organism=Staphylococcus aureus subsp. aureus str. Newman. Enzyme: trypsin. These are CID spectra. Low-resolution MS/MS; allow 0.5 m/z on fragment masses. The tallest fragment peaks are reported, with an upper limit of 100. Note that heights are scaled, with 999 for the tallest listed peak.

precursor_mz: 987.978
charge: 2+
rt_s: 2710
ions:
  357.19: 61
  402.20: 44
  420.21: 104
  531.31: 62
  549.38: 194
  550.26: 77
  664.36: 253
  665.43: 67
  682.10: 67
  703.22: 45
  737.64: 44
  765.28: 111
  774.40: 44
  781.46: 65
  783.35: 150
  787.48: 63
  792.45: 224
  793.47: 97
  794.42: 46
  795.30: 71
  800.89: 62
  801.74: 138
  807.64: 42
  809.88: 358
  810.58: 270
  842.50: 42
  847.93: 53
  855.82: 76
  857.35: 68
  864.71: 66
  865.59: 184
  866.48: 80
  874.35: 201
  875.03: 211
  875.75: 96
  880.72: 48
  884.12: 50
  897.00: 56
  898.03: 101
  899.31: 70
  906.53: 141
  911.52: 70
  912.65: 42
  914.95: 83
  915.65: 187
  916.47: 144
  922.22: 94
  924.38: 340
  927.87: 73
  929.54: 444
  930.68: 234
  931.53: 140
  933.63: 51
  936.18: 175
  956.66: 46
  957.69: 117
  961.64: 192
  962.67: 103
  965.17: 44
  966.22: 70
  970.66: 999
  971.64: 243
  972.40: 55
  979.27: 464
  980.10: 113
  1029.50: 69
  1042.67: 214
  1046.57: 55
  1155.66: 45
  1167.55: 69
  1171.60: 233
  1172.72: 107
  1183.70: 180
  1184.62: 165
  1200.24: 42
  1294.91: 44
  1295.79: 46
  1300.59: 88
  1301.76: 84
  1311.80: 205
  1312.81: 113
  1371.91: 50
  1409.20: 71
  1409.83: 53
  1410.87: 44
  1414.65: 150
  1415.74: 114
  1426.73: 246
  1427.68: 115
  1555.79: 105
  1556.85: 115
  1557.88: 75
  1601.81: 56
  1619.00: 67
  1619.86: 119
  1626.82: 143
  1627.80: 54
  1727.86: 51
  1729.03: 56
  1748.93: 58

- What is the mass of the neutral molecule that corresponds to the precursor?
  1973.941 Da, obtained as 2 × (m/z − 1.00728).

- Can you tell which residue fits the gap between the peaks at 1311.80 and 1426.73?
  A residue mass of 115.03, that of aspartate (D), matches the observed gap of 114.93.

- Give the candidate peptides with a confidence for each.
  NLEGFNEEIHKDEATTK (confidence 99%)

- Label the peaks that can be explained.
  357.19 (b3+), 402.20 (y4-H2O+), 420.21 (y4+), 531.31 (y5-H2O+), 549.38 (y5+), 550.26 (y5+ 13C), 664.36 (y6+), 665.43 (y6+ 13C), 774.40 (y7-H2O+), 781.46 (y13++), 787.48 (b7-NH3+), 792.45 (y7+), 793.47 (y7+ 13C), 809.88 (y14++), 865.59 (y15-H2O++), 911.52 (y8-H2O+), 912.65 (y8-H2O+ 13C), 914.95 (b16++), 929.54 (y8+), 930.68 (y8+ 13C), 979.27 (p-H2O++), 1029.50 (b9-NH3+), 1042.67 (y9+), 1046.57 (b9+), 1155.66 (a10+), 1171.60 (y10+), 1172.72 (y10+ 13C), 1183.70 (b10+), 1184.62 (b10+ 13C), 1300.59 (y11+), 1301.76 (y11+ 13C), 1311.80 (b11+), 1312.81 (b11+ 13C), 1409.83 (b12-NH3+), 1410.87 (b12-NH3+ 13C), 1414.65 (y12+), 1415.74 (y12+ 13C), 1426.73 (b12+), 1427.68 (b12+ 13C), 1555.79 (b13+), 1556.85 (b13+ 13C), 1601.81 (y14-NH3+), 1626.82 (b14+), 1627.80 (b14+ 13C), 1727.86 (b15+), 1729.03 (b15+ 13C)

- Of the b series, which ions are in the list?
  b3, b9, b10, b11, b12, b13, b14, b15 and b16.

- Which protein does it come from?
  Uncharacterized protein (NWMN_0070, A0A0H3K636), residues 172 to 188.

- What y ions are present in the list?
  y4, y5, y6, y7, y8, y9, y10, y11, y12, y13 and y14.